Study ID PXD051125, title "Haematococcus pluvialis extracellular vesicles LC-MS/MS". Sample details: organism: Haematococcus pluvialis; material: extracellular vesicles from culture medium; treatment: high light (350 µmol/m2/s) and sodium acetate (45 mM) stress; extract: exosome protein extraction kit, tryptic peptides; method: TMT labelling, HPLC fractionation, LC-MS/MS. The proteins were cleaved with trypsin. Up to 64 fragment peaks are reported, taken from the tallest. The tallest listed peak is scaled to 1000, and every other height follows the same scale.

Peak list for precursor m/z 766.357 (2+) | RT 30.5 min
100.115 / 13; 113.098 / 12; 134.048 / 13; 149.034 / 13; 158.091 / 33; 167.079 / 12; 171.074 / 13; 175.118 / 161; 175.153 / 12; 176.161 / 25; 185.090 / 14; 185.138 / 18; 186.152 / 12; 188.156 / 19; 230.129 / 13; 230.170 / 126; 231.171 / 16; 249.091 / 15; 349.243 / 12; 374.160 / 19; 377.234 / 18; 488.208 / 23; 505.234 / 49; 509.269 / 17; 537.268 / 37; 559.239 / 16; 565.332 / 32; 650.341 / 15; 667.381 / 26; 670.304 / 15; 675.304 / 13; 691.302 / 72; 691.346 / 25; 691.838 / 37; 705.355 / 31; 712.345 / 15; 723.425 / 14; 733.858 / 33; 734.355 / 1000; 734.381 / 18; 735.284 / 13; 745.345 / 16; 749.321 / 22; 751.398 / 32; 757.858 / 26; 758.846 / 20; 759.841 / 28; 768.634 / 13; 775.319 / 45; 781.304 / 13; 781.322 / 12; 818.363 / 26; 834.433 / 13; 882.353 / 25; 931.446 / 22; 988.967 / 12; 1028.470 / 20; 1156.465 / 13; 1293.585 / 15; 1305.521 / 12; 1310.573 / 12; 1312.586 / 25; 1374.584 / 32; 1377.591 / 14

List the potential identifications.
[+229.1629]-FC[+57.0215]ITM[+15.9949]ENSER - 0.99

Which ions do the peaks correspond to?
175.12: y1
505.23: y4
781.32: y6
882.35: y7
377.23: b1
537.27: b2
650.34: b3
751.40: b4
158.09: y1-NH3
374.16: y3-NH3
488.21: y4-NH3
818.36: y7-CH4SO
931.45: y8-CH4SO
834.43: b5-CH4SO
1293.59: b9-CH4SO
349.24: a1
509.27: a2
734.36: precursor-CH4SO^2
757.86: precursor-NH3^2
230.17: intact tag
231.17: intact tag 13C

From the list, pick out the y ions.
y1, y4, y6 and y7.

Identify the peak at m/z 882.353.
Ion y7 is the peak at m/z 882.353: the last 7 residues (TMENSER), charge 1+.

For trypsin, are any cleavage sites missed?
Zero missed sites.

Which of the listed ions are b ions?
b1, b2, b3 and b4.